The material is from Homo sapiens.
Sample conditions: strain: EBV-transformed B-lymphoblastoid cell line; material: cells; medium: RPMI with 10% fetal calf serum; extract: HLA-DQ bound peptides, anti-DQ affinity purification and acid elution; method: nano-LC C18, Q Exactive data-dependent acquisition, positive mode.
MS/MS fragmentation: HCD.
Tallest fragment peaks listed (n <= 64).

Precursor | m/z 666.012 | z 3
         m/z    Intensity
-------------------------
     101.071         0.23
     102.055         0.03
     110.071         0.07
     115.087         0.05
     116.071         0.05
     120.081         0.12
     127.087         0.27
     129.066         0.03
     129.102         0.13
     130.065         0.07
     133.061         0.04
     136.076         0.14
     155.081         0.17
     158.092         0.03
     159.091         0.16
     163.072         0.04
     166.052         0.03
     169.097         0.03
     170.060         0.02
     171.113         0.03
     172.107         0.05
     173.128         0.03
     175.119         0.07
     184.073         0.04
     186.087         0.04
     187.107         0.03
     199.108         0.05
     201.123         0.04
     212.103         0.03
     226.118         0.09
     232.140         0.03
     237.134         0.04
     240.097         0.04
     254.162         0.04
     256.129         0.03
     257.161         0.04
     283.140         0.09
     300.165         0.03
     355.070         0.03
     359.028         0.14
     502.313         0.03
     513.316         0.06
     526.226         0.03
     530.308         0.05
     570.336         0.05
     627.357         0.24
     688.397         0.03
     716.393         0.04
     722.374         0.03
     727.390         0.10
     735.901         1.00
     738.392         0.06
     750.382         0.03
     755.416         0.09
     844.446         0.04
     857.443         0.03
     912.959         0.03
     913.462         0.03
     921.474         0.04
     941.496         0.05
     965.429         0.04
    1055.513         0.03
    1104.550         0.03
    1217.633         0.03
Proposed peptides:
1. GPQQDPRLYWQGGPALGR (prob. 99%)
Modified residues: none | Organism: Homo sapiens | Observed mass: 1995.014 Da | Residues the ladder does not order: G1-P2, Q4-D5, P6-R7, P14-L16
Peak labels: 101.071 immonium Q, 127.087 a2, 136.076 immonium Y, 155.081 b2, 158.092 y1-NH3, 159.091 immonium W, 169.097 int. PA, 171.113 int. LG, 175.119 y1, 186.087 int. QG, 212.103 int. GGP, 226.118 int. PQ, 232.140 y2, 254.162 int. PR, 257.161 y5^2, 283.140 b3, 513.316 y5, 526.226 b5, 530.308 int. PRLY, 570.336 y6, 627.357 y7, 727.390 y13-NH3^2, 735.901 y13^2, 738.392 y8-NH3, 755.416 y8, 844.446 int. PRLYWQ, 857.443 y15^2, 912.959 y16-NH3^2, 913.462 y16-NH3^2 iso1, 921.474 y16^2, 941.496 y9, 1104.550 y10, 1217.633 y11